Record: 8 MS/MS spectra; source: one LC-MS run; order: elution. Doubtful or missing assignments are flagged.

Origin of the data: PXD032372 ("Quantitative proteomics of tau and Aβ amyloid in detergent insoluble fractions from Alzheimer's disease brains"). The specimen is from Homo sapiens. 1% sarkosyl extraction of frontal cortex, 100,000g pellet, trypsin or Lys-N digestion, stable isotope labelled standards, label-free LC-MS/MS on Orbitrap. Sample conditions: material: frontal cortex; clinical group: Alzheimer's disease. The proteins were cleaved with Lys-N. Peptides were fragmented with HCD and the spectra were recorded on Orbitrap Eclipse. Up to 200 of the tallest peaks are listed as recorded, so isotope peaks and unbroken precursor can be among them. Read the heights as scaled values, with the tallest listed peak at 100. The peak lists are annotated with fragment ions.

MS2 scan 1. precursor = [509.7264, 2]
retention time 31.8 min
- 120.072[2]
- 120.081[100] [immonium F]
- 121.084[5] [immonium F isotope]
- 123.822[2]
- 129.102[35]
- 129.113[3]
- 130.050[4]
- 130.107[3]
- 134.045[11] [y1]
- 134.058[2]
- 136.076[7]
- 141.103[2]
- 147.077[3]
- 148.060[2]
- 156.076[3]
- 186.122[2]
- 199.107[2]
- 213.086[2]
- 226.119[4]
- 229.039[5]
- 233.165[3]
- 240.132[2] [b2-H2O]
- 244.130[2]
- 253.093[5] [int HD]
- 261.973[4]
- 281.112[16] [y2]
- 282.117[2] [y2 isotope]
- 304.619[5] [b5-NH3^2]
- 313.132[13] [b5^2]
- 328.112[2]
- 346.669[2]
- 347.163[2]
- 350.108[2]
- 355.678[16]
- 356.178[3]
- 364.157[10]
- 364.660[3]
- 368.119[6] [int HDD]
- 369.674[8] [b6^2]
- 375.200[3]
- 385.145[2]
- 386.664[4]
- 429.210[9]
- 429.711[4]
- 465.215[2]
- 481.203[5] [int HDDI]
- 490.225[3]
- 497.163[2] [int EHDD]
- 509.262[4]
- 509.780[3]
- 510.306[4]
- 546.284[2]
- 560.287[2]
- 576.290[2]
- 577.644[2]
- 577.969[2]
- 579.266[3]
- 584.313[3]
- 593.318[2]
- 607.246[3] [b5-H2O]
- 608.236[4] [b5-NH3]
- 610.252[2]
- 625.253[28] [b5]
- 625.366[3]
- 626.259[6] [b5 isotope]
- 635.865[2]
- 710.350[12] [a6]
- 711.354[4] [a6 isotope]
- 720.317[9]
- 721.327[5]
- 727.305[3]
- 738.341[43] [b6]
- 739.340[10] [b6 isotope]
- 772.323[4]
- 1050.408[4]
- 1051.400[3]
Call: KEHDDIFD 75%

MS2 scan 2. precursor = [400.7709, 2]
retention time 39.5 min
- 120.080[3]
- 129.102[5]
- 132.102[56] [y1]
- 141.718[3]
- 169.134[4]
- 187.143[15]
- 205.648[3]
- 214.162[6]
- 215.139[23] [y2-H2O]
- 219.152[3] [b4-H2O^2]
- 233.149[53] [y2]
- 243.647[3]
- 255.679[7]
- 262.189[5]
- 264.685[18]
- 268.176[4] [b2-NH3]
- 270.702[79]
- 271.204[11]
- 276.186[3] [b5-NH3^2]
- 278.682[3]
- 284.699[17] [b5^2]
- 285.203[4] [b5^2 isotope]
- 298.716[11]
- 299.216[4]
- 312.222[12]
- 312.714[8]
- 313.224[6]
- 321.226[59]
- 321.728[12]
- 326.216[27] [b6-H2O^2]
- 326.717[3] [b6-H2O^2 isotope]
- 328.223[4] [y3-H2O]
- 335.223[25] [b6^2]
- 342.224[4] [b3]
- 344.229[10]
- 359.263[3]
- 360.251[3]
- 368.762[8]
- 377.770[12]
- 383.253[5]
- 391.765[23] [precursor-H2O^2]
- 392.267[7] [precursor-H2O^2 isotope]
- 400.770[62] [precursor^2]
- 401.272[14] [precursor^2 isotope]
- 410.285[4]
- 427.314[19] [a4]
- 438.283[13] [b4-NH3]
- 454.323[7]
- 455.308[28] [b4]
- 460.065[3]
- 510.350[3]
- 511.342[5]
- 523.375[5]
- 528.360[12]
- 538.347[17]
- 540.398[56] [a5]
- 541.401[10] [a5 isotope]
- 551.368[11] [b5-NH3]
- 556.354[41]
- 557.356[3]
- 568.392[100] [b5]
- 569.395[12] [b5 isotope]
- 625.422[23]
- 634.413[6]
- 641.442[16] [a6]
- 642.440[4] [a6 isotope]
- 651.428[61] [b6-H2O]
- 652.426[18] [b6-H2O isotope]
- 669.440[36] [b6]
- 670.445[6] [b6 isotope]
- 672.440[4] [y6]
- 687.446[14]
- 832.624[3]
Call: KRGILTL 85%
Error: -0.9 ppm | Explained intensity: 61% | Backbone bonds with an ion: 5 of 6 | Residues the ladder does not order: R2-G3

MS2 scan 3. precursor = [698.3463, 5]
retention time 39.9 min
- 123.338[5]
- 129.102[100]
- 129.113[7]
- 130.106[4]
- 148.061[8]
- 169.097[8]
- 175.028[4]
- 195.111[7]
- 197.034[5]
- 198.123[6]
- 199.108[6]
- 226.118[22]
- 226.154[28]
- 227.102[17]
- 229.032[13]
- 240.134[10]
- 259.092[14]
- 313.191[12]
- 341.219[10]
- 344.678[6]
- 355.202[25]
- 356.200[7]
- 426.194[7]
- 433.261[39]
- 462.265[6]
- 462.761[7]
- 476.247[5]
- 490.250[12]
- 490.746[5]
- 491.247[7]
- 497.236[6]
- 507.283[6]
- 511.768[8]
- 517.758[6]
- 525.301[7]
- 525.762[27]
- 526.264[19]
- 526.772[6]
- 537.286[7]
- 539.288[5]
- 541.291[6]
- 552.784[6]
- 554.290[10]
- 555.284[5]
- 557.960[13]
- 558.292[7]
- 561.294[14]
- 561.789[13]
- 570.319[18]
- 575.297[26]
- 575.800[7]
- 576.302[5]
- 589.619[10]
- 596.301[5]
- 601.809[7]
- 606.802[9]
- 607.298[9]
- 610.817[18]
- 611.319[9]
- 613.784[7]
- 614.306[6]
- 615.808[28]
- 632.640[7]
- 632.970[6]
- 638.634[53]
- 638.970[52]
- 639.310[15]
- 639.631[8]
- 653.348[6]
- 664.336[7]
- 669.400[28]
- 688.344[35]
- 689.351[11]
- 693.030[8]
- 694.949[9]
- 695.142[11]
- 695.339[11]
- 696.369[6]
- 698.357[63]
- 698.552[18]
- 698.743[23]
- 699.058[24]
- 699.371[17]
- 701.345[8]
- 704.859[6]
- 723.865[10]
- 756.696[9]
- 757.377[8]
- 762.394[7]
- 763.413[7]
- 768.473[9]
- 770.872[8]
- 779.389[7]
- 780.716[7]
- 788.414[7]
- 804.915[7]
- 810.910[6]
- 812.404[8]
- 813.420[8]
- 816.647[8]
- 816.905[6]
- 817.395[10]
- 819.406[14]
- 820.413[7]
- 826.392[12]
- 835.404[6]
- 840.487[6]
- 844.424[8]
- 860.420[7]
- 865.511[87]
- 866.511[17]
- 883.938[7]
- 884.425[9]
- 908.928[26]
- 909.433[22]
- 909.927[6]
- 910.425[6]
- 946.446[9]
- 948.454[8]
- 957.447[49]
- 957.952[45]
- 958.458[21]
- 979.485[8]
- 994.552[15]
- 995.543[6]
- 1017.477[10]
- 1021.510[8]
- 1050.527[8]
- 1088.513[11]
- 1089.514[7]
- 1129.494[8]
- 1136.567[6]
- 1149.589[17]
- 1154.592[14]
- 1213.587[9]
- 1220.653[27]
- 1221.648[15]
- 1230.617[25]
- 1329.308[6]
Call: no confident match
Several fragments fit a peptide of similar m/z: KIKELNNTC[Carbamidomethyl]EPVVTQPKP, 3+, precursor 699.05. Ions: 341.219 (y3); 865.511 (y8); 994.552 (y9); 1154.592 (y10); 1230.617 (b10)

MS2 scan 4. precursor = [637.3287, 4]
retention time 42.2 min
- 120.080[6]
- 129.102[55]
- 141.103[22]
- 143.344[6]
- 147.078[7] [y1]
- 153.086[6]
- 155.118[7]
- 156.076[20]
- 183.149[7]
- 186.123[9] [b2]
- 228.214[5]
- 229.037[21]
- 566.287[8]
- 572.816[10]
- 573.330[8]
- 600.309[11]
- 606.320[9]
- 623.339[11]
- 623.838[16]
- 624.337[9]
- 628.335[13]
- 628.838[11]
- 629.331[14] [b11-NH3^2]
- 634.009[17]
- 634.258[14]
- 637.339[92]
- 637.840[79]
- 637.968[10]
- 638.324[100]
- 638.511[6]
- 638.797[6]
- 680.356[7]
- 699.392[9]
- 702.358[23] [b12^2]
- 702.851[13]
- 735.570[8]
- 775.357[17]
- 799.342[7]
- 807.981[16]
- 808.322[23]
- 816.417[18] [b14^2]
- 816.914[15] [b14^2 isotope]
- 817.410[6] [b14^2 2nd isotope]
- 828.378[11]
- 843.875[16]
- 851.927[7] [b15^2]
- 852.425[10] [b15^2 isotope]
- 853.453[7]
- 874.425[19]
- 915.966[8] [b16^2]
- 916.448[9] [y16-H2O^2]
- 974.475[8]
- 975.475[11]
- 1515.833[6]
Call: KGRARQYTSPEEIDAQLQAEKQ 90%
Error: -1.1 ppm | Explained intensity: 14% | Backbone bonds with an ion: 6 of 21 | Residues the ladder does not order: K1-G2, R3-E12, I13-D14, L17-K21

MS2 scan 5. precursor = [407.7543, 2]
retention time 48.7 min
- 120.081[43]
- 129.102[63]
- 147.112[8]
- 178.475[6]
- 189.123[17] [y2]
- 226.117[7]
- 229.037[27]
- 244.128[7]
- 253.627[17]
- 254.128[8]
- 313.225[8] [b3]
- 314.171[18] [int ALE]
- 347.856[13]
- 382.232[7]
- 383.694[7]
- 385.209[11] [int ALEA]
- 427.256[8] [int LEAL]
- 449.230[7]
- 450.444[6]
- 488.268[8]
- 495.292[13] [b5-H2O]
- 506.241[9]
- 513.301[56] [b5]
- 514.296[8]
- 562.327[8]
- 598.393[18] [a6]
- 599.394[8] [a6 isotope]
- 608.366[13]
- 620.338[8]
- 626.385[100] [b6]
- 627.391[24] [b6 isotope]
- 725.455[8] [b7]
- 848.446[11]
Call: KALEALVA 90%
Error: -2.4 ppm | Explained intensity: 50% | Backbone bonds with an ion: 4 of 7 | Residues the ladder does not order: K1-L3, E4-A5

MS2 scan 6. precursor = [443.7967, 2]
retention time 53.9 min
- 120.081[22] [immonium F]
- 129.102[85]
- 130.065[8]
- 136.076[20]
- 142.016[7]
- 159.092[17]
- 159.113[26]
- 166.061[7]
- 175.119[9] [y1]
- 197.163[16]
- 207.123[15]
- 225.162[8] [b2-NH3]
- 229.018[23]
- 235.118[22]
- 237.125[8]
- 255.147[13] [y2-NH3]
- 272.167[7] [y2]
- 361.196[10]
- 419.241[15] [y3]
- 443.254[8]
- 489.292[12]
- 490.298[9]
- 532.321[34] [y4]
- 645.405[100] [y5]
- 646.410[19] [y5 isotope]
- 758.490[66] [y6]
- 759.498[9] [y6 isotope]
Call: KLILFPR 99%
Error: -1.3 ppm | Explained intensity: 51% | Backbone bonds with an ion: 6 of 6 | Residues the ladder does not order: none

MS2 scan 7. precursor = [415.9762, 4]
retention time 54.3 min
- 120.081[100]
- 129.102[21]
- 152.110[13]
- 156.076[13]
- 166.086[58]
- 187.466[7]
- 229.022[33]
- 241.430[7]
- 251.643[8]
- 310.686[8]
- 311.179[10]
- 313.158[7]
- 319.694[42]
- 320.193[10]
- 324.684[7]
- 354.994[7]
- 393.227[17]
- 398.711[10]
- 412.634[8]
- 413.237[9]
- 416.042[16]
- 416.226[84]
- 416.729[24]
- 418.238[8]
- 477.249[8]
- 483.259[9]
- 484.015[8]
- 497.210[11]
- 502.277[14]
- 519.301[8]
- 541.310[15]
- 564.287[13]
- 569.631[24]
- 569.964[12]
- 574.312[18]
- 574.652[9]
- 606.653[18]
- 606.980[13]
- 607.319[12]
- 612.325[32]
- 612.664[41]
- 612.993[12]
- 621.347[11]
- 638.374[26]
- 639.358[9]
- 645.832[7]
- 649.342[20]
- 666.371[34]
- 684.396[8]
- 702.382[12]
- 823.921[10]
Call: no confident match

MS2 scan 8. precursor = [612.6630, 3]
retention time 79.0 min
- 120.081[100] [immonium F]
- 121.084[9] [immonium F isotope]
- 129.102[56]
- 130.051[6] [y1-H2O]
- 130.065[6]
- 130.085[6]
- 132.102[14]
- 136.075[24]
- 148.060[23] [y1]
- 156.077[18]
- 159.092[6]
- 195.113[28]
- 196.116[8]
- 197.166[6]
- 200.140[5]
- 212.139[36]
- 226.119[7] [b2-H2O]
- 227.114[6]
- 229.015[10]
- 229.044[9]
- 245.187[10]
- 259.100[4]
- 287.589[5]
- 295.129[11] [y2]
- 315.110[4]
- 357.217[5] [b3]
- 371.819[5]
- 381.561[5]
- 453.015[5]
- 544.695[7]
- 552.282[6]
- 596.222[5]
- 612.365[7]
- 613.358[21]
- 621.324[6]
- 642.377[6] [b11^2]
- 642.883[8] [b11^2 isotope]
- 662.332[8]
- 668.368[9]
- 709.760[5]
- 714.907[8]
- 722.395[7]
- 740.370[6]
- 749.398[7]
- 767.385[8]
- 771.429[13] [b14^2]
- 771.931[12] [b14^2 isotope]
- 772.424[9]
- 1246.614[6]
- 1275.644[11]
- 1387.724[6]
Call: KDLIKDLKSELSGNFE 90%
Error: -0.3 ppm | Explained intensity: 32% | Backbone bonds with an ion: 4 of 15 | Residues the ladder does not order: K1-L3, I4-L11, S12-N14